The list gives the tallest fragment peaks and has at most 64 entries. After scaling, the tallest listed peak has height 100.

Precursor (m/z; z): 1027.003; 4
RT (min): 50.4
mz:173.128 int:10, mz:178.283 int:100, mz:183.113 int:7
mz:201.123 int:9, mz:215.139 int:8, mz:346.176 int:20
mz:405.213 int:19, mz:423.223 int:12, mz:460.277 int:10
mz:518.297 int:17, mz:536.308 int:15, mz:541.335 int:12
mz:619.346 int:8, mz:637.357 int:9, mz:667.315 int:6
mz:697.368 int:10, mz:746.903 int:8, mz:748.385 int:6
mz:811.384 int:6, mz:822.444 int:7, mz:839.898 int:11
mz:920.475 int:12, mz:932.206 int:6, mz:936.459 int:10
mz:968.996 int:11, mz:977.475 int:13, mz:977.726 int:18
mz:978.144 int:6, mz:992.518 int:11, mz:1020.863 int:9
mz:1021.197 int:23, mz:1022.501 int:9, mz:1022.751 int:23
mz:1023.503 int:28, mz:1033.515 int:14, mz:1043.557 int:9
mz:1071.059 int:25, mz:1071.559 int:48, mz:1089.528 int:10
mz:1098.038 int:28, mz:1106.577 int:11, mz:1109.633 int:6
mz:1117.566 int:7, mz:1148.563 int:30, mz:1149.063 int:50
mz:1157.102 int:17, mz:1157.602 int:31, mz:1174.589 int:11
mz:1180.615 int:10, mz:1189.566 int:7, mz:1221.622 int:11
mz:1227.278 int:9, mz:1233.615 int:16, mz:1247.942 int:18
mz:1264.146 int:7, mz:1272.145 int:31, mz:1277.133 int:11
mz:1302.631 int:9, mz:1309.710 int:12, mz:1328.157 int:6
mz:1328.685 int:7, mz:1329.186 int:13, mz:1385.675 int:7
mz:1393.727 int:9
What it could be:
1) VTYPSVYHQVYNTSGLTEEFM[Oxidation]SFVAEHQLATVIEAK (strong)
Modified residues: oxidation on M21
Elemental formula: C186H278N44O59S
Organism: Bacillus subtilis
Interpreted peaks:
y4: 460.277
y10: 1109.633
y12 +AE: 1309.710
y17 2+: 968.996
y18 2+ +E: 1033.515
y19 2+ +E: 1098.038
y20 2+ +T: 1148.563
y22 2+ +GL: 1233.615
y23 2+ +S: 1277.133
y33 3+: 1247.942
b2 +VT: 201.123
b10: 1174.589
y5-H2O: 541.335
y19-NH3 2+: 1089.528
b2-H2O: 183.113
b3-H2O: 346.176
b14-H2O 2+: 811.384
b15-H2O 2+: 839.898
a2: 173.128
parent-H2O 4+: 1022.501
parent-NH3 4+: 1022.751
SFVA internal: 405.213
y20 2+ iso1: 1149.063

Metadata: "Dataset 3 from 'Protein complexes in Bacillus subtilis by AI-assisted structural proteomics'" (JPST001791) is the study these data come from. Sample: Bacillus subtilis subsp. subtilis str. 168. The sample: strain: 168; material: cells, soluble proteome; treatment: in-cell crosslinking with DSSO; extract: crosslinked peptides enriched by cation exchange and size exclusion chromatography. Proteins were digested with trypsin. The mass spectrometer was Orbitrap Fusion Lumos.